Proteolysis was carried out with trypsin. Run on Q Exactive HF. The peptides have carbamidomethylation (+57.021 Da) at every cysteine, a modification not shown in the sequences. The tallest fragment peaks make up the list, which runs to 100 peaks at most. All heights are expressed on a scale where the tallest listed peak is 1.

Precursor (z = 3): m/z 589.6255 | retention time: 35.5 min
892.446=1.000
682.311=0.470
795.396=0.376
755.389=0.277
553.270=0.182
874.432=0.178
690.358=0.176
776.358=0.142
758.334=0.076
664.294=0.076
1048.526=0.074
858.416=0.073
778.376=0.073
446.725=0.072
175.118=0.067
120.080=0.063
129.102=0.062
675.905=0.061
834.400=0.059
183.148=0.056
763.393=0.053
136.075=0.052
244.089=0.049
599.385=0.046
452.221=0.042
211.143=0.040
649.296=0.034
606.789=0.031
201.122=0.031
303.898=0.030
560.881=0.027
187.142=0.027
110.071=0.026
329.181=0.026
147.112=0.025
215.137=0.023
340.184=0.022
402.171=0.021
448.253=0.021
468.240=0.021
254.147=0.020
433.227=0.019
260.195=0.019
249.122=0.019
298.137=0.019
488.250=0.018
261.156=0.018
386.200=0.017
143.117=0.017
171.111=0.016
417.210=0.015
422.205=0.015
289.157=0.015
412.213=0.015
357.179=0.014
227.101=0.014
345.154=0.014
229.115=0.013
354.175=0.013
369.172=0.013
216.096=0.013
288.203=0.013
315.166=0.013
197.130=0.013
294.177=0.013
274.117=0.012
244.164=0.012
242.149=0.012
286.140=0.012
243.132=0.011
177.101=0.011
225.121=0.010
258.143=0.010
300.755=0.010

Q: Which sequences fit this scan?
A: AGDIGFSAGVPLETYNR
Estimated confidence: 0.99

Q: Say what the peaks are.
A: 175.118 (y1); 289.157 (y2); 452.221 (y3); 553.270 (y4); 682.311 (y5); 795.396 (y6); 892.446 (y7); 446.725 (y7(2+)); 1048.526 (y9); 244.089 (b3); 357.179 (b4); 776.358 (b9); 664.294 (y5-18); 778.376 (y6-17); 874.432 (y7-18); 758.334 (b9-18); 216.096 (a3); 329.181 (a4); 143.117 (internal IG-28); 171.111 (internal IG); 183.148 (internal PL-28); 201.122 (internal DI-28); 211.143 (internal PL); 215.137 (internal LE-28); 225.121 (internal LE-18); 229.115 (internal DI); 243.132 (internal LE); 254.147 (internal GVP); 286.140 (internal GDI); 315.166 (internal SAGV); 340.184 (internal PLE); 120.080 (immonium F); 136.075 (immonium Y)

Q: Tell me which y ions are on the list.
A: y1, y2, y3, y4, y5, y6, y7 and y9.